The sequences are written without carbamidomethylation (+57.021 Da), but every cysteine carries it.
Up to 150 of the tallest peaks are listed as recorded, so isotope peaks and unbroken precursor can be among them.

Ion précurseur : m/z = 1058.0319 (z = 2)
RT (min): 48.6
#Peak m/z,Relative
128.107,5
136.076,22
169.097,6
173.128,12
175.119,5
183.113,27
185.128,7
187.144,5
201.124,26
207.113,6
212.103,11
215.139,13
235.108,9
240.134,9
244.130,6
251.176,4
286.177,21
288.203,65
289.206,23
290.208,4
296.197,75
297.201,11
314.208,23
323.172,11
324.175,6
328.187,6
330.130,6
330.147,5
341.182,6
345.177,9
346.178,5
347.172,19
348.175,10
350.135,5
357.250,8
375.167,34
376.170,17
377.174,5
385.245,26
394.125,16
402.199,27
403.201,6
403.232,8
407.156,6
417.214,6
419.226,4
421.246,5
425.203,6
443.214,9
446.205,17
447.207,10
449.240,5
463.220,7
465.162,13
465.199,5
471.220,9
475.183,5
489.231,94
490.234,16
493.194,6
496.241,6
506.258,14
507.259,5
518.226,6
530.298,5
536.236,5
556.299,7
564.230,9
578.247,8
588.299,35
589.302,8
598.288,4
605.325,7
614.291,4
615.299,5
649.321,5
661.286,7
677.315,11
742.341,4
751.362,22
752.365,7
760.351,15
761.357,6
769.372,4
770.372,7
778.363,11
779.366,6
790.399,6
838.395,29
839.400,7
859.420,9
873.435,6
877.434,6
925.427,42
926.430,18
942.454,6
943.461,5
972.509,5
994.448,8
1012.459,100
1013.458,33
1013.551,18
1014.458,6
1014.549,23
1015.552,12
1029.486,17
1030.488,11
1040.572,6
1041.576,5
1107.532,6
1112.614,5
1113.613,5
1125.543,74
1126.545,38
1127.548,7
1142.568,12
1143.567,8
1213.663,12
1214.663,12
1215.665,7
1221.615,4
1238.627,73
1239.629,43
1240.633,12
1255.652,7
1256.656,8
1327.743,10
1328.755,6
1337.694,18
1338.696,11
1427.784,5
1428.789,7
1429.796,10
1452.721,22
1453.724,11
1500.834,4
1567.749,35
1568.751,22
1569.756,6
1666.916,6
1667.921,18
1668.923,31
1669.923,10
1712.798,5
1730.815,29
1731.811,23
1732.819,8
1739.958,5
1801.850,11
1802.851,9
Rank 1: unassigned

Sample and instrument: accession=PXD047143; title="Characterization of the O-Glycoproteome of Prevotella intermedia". The sample originates from Prevotella intermedia ATCC 25611 = DSM 20706. Sample details: strain: ATCC 25611. The peptides result from digestion with trypsin. The measurements were made on Orbitrap Fusion Lumos.